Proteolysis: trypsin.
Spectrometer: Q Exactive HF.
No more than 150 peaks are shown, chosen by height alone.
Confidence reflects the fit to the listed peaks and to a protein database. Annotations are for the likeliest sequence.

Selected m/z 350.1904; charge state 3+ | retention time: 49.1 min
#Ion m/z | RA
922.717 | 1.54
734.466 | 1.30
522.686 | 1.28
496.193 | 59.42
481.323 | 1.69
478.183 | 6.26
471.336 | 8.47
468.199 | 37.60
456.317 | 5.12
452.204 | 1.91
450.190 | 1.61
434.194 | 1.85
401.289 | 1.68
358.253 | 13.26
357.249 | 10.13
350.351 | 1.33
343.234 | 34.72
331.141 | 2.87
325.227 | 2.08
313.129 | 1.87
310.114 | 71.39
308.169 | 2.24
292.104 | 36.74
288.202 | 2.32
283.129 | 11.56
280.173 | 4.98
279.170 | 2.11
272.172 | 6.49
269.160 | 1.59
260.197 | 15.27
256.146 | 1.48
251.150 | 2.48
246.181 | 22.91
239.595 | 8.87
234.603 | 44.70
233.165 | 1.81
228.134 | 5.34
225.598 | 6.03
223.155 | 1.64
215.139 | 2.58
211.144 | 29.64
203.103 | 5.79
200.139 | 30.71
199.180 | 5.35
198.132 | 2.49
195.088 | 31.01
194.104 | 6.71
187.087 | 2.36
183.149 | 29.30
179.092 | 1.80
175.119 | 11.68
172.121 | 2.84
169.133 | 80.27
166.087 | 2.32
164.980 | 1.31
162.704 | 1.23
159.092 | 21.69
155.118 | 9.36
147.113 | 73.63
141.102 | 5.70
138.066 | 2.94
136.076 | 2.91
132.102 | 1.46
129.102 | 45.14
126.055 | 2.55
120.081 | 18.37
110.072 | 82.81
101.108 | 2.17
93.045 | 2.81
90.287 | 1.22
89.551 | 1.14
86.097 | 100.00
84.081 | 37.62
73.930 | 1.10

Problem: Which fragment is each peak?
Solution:
immonium K-NH3 84.081
immonium L/I 86.097
immonium K 101.108
immonium H 110.072
y1-H2O 129.102
y1 147.113
immonium W 159.092
y3^2+ 172.121
internal PL-CO 183.149
b2 195.088
internal PL 211.144
b4-H2O^2+ 239.595
y2 246.181
b3-H2O 292.104
b3 310.114
y3 343.234
y4 456.317
a4 468.199
b4-H2O 478.183
b4 496.193

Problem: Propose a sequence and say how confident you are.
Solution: HGDWPLPVK (confident)

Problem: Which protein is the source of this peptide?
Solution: Alcohol dehydrogenase 3, mitochondrial (ADH3, P07246), residues 79 to 87; number of other genes with the same peptide: 1.